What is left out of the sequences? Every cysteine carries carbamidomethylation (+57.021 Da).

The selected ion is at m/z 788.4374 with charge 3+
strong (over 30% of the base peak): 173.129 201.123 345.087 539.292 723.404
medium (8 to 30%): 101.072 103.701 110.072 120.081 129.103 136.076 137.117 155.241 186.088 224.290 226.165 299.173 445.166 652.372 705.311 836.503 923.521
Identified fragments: 226.165 is y2 +AK[+8.0142]; 539.292 is y5 +PSE; 652.372 is y6 +L; 723.404 is y7 +A; 836.503 is y8 +L; 923.521 is y9 +S; 201.123 is b2 +TV; 137.117 is y1-H2O; 173.129 is a2; 186.088 is internal GQ; 299.173 is internal LGQ; 101.072 is imm Q
Possible peptides: {"TVLGQQILGQLDSSSLALPSEAK[+8.0142]": "90%"}
Modifications: a heavy SILAC label on K23
Matched intensity: 67%
Bond coverage: 7 of 22
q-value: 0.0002

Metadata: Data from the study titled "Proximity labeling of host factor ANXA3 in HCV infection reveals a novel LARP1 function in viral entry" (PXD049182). Digestion was done with trypsin. Acquisition details: instrument Q Exactive, fragmentation HCD.